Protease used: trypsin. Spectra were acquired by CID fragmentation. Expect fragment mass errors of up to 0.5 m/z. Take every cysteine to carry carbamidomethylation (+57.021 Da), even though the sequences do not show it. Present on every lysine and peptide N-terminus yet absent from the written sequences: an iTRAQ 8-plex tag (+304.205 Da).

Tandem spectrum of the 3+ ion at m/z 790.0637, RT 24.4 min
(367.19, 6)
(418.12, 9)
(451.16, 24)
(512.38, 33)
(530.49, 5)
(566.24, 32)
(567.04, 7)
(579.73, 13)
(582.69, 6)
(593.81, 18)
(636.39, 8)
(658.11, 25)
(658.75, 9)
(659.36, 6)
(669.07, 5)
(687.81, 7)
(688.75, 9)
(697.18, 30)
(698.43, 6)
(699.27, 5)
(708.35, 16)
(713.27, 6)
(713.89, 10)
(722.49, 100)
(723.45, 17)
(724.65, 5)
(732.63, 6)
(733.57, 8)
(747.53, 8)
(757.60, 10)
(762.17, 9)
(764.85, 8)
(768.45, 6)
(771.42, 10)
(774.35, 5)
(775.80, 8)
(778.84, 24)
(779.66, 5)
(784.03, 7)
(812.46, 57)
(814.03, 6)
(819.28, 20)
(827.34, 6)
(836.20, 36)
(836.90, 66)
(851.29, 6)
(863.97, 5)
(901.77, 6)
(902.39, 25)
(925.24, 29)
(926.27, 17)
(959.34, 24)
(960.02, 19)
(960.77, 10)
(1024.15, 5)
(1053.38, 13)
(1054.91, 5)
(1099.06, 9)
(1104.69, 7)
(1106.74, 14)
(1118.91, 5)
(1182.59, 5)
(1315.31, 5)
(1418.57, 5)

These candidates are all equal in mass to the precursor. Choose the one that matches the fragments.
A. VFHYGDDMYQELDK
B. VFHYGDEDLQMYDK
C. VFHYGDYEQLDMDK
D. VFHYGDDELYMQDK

C, i.e. VFHYGDYEQLDMDK. The counts of b and y ions that match are 7 for A, 7 for B, 18 for C and 7 for D.

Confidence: 99%
Assignments: 451.16 y1; 512.38 b6++; 566.24 y2; 567.04 y2 isotope; 582.69 y7-H2O++; 593.81 b7++; 658.11 b8++; 697.18 y3; 713.27 b9-H2O++; 722.49 b9++; 778.84 b10++; 784.03 precursor-H2O+++; 812.46 y4; 827.34 b11-H2O++; 836.90 b11++; 851.29 b4; 902.39 b12++; 925.24 y5; 926.27 y5 isotope; 959.34 b13++; 1053.38 y6; 1182.59 y7; 1315.31 b8